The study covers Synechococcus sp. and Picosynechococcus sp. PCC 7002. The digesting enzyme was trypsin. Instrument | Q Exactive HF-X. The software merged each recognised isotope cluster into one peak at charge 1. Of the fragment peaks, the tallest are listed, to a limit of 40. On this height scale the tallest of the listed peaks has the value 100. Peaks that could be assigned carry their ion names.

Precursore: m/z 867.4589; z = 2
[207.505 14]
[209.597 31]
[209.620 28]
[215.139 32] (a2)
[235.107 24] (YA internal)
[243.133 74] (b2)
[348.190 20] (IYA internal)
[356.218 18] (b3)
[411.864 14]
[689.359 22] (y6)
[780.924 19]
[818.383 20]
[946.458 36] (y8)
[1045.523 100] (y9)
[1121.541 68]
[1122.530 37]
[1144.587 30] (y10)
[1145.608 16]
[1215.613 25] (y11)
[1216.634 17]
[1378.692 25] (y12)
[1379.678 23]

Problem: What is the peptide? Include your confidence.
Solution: LEIYAVVQETEQGVR [0.99]

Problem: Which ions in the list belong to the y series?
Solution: y6, y8, y9, y10, y11 and y12.

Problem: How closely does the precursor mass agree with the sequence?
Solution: m/z (calc) = 867.4571; error = +2.1 ppm.

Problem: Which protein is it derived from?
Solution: Glutamyl-tRNA reductase (hemA, B1XLK6, Picosynechococcus sp.), residues 53 to 67.

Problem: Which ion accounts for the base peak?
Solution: Ion: y9. m/z: 1045.523. Corresponds to the last 9 residues (VQETEQGVR), charge 1+.